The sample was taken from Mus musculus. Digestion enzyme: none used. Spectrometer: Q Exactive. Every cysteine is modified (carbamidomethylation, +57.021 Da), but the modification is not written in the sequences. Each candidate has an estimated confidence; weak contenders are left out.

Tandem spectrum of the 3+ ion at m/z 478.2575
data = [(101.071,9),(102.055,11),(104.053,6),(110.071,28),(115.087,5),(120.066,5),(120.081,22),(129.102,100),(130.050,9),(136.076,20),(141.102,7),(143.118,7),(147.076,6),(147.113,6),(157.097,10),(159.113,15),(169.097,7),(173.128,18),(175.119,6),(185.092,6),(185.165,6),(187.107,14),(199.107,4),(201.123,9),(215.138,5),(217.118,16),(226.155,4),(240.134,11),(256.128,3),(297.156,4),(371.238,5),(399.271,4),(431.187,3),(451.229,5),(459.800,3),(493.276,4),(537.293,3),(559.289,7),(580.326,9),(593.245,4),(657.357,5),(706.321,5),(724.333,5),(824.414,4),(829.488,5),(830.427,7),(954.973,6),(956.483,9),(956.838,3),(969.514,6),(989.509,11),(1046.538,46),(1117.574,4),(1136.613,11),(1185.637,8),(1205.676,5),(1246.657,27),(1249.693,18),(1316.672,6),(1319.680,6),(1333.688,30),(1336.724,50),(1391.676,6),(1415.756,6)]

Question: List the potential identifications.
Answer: VSSLGCNTLRKPT, 99%

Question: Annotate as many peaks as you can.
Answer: 102.055 -> y1-18; 120.066 -> y1; 159.113 -> a2; 169.097 -> b2-18; 187.107 -> b2; 199.107 -> y2-18; 217.118 -> y2; 256.128 -> b3-18; 371.238 -> TLR internal; 657.357 -> b12^2; 829.488 -> y7; 989.509 -> y8; 1046.538 -> y9; 1246.657 -> y11; 1316.672 -> y12-17; 1333.688 -> y12

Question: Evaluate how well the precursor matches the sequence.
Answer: We calculate m/z 478.2574, so the error is +0.2 ppm.

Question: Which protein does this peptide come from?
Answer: Chymotrypsin-like elastase family member 3B (Cela3b, Q9CQ52), residues 238 to 250.